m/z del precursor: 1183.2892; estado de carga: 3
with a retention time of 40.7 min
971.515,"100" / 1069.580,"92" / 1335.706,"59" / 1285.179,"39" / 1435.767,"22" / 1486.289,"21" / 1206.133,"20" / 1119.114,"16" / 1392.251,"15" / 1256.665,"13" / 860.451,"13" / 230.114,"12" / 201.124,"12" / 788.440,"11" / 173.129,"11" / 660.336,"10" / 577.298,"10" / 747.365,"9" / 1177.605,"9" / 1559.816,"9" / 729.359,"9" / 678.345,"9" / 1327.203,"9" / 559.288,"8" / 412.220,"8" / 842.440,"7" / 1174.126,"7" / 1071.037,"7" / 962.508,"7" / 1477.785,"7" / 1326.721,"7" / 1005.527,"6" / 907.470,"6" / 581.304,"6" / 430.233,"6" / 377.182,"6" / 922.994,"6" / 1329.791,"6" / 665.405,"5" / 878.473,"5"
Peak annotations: y11 at 1329.791, y11^2 at 665.405, y13^2 at 788.440, y16^2 at 922.994, y17^2 at 971.515, y19^2 at 1069.580, y20^2 at 1119.114, y21^2 at 1206.133, y22^2 at 1256.665, y23^2 at 1285.179, y24^2 at 1335.706, y25^2 at 1392.251, y26^2 at 1435.767, y27^2 at 1486.289, y28^2 at 1559.816, b2 at 201.124, b4 at 430.233, b5 at 577.298, b6 at 678.345, b8 at 878.473, y17-18^2 at 962.508, y24-17^2 at 1327.203, y27-17^2 at 1477.785, b4-18 at 412.220, b5-18 at 559.288, b6-18 at 660.336, b7-18 at 747.365, b8-18 at 860.451, a2 at 173.129, precursor-17^3 at 1177.605, int TQ at 230.114, int TQF at 377.182
Top hit: SLTQFTSITGTC[Propionamide]VPVPGPDMDTDRIIPARFLK (0.40); else other (0.60)
Precursor neutral mass: 3546.846 Da

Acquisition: The sample was sourced from Akkermansia muciniphila ATCC BAA-835. Sample details: strain: MucT (ATCC BAA-835); material: cells; medium: basal medium; treatment: vehicle control; time: 12 h. The proteins underwent trypsin digestion. Fragmentation by HCD; spectra measured on Orbitrap Exploris 480.